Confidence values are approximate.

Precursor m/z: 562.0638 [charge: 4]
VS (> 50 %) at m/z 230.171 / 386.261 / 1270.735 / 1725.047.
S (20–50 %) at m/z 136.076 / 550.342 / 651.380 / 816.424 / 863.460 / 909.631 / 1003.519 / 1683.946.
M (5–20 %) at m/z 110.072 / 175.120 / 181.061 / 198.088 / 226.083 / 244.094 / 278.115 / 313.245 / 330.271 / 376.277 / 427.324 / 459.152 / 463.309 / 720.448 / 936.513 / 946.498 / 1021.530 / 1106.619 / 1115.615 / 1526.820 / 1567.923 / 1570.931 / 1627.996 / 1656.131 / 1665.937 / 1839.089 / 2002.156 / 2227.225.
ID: QDYNPK[TMT6plex]PK[TMT6plex]PSNEITR
Conf.: secure
Alternative assignments: none in contention
Modified residues: a TMT 6/10/11-plex tag on K6 and a TMT 6/10/11-plex tag on K8
Molecular formula: C93[13C]8H163N25[15N]2O30
Calculated mass: 2244.2268 Da
Error: -0.3 ppm
Source protein: Cordon-bleu protein-like 1 (COBLL1, Q53SF7)
Residues: 709-723
Measured neutral mass: 2244.226 Da
Order not fixed by the main ion series: Q1-D2, P7-K8, P9-T14
Matched peaks: 230.171 = tag ion; 1270.735 = y_9; 1725.047 = y_11; 136.076 = imm. Y; 909.631 = internal PK[TMT6plex]PK[TMT6plex]; 816.424 = y_7; 175.120 = y_1; 226.083 = b_2-H2O; 1839.089 = y_12; 2002.156 = y_13; 244.094 = b_2; 1627.996 = y_10

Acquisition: organism=Homo sapiens. Sample conditions: strain: iPSC line with NKX2-1 GFP and SFTPC tdTomato reporters; material: iPSC-derived alveolar epithelial type 2 cells; genotype: doxycycline-inducible KRAS G12D in AAVS1; extract: whole proteome; tmt mix: doxycycline vs vehicle. Cleaved with trypsin. Measured on Q Exactive HF-X. Where isotope peaks gave a fragment's charge, it was converted to its singly charged m/z.